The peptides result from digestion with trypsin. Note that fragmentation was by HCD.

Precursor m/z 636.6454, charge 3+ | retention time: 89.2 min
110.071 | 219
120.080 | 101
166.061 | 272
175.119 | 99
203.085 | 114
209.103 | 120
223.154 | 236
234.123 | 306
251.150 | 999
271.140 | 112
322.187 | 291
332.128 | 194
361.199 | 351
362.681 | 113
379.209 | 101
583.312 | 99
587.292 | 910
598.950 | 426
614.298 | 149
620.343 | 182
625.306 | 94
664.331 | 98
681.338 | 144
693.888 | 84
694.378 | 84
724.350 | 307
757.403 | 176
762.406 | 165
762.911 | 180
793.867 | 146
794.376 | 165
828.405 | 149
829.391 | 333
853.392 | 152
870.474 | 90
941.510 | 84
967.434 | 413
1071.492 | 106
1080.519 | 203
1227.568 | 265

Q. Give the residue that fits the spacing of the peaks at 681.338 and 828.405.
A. Observed difference: 147.067. Matching residue: phenylalanine (F). Residue mass: 147.068.

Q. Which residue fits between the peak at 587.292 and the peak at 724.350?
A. Taking the difference yields 137.058, in agreement with histidine (H), residue mass 137.059.

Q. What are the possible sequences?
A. LHAMEVFLNEHPEWR - 0.99

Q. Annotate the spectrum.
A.
175.119: y1
361.199: y2
587.292: y4
724.350: y5
362.681: y5^2+
853.392: y6
967.434: y7
1080.519: y8
614.298: y9^2+
793.867: y12^2+
829.391: y13^2+
598.950: y14^3+
251.150: b2
322.187: b3
681.338: b6
828.405: b7
223.154: a2
203.085: AM internal
209.103: HA internal
332.128: AME internal
110.071: imm. H
120.080: imm. F